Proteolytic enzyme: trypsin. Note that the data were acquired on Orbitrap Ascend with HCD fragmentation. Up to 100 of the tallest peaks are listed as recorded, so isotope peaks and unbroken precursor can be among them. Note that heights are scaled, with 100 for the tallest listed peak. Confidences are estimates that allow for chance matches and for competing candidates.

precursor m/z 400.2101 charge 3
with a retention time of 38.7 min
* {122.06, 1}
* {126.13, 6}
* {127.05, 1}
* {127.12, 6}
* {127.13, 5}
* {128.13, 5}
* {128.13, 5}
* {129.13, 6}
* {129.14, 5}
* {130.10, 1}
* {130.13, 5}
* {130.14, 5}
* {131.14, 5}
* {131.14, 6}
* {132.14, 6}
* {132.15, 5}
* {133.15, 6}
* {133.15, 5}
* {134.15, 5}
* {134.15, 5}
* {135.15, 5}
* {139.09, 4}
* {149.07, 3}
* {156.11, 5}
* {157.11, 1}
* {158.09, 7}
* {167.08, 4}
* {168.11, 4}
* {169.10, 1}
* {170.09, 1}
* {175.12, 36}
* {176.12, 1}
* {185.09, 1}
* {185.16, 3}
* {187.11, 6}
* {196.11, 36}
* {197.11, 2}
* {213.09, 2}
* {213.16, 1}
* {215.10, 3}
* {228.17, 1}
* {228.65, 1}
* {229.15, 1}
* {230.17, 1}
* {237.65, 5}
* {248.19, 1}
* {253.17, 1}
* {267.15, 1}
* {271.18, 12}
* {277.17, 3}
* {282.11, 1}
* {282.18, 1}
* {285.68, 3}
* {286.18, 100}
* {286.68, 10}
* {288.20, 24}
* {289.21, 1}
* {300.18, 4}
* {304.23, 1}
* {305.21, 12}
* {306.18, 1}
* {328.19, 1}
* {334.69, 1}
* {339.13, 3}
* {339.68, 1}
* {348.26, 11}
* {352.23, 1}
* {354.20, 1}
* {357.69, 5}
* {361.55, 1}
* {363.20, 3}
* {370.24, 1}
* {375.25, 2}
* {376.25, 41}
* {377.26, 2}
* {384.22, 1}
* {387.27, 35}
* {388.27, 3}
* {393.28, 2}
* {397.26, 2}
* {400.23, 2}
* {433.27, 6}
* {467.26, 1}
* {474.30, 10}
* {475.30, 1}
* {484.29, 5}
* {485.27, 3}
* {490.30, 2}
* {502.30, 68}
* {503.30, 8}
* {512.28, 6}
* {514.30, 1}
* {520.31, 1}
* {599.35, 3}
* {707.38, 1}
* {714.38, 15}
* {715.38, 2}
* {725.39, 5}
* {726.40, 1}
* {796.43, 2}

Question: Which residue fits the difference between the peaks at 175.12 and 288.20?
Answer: Observed 113.08, residue mass 113.08, matched to leucine or isoleucine (L/I).

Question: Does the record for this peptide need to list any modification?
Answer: Yes, this peptide has a TMTpro tag on the N-terminus and phosphorylation on S3.

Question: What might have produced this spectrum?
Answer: (tmtpro)-AGS(ph)PDVLR
Reliability: 99%

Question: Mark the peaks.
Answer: 126.13 -> tag reporter, 127.12 -> tag reporter, 127.13 -> tag reporter, 128.13 -> tag reporter, 128.13 -> tag reporter, 129.13 -> tag reporter, 129.14 -> tag reporter, 130.13 -> tag reporter, 130.14 -> tag reporter, 131.14 -> tag reporter, 131.14 -> tag reporter, 132.14 -> tag reporter, 132.15 -> tag reporter, 133.15 -> tag reporter, 133.15 -> tag reporter, 134.15 -> tag reporter, 134.15 -> tag reporter, 135.15 -> tag reporter, 157.11 -> y1-H2O+, 158.09 -> y1-NH3+, 175.12 -> y1+, 176.12 -> y1+ isotope, 185.09 -> PD-CO internal, 185.16 -> VL-CO internal, 187.11 -> DV-CO internal, 213.09 -> PD internal, 213.16 -> VL internal, 215.10 -> DV internal, 271.18 -> y2-NH3+, 288.20 -> y2+, 289.21 -> y2+ isotope, 300.18 -> y5++, 305.21 -> tag ion, 328.19 -> DVL internal, 334.69 -> y6-H3PO4++, 348.26 -> a1+, 363.20 -> y7-H3PO4++, 370.24 -> y3-NH3+, 376.25 -> b1+, 377.26 -> b1+ isotope, 387.27 -> y3+, 388.27 -> y3+ isotope, 433.27 -> b2+, 484.29 -> y4-H2O+, 485.27 -> y4-NH3+, 502.30 -> y4+, 503.30 -> y4+ isotope, 599.35 -> y5+, 714.38 -> b5-H3PO4+, 715.38 -> b5-H3PO4+ isotope, 725.39 -> y7-H3PO4+, 726.40 -> y7-H3PO4+ isotope

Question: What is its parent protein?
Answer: Zinc finger protein 740 (ZNF740, Q8NDX6), residues 42 to 49.

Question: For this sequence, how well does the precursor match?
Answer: By calculation the m/z is 400.2099, which means an error of +0.4 ppm.